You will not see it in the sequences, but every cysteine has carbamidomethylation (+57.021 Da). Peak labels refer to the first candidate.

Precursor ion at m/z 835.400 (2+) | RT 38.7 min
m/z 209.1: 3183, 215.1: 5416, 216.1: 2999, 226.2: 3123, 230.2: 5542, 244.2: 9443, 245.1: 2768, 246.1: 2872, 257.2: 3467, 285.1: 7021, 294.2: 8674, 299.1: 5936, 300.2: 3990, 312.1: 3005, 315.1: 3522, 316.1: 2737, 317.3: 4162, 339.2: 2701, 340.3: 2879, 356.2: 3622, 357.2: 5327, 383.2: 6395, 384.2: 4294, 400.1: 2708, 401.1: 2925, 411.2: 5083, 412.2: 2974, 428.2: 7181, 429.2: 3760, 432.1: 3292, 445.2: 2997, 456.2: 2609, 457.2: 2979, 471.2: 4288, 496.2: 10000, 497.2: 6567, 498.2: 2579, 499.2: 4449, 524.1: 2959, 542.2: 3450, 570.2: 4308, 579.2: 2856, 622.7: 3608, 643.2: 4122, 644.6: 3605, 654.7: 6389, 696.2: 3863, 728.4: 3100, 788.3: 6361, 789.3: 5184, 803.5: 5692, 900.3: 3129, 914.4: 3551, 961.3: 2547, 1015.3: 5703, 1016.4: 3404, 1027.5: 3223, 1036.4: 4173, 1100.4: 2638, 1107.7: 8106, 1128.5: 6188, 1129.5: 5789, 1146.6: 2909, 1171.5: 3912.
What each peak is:
ion	m/z
y2	294.2
y4	496.2
y5	643.2
y10	1100.4
y11	1171.5
y12²⁺	654.7
y13²⁺	728.4
b2	215.1
b4	499.2
b5	570.2
b9	914.4
b10	1027.5
a11	1146.6
Matches:
1) TIFHAGDTALFSDM(ox)K [very strong]
PTMs: oxidation on M14
Calculated mass: 1668.7818 Da
Matched intensity: 23%
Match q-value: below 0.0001
Source protein: UPF0173 metal-dependent hydrolase YtkL (ytkL, Q795U4)
Taxon: Bacillus subtilis
Precursor neutral mass: 1668.785 Da
Residues whose order the peaks leave open: T1-I2, G6-A9, S12-D13, M14-K15

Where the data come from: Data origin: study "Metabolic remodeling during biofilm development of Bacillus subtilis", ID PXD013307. Species sampled: Bacillus subtilis subsp. subtilis NCIB 3610 = ATCC 6051 = DSM 10. Recorded for this sample: strain: NCIB 3610; material: pellicle biofilm cells; time: 28 h. enzyme=trypsin. Note that fragmentation was by HCD. Fragment m/z values are accurate only to about 0.5.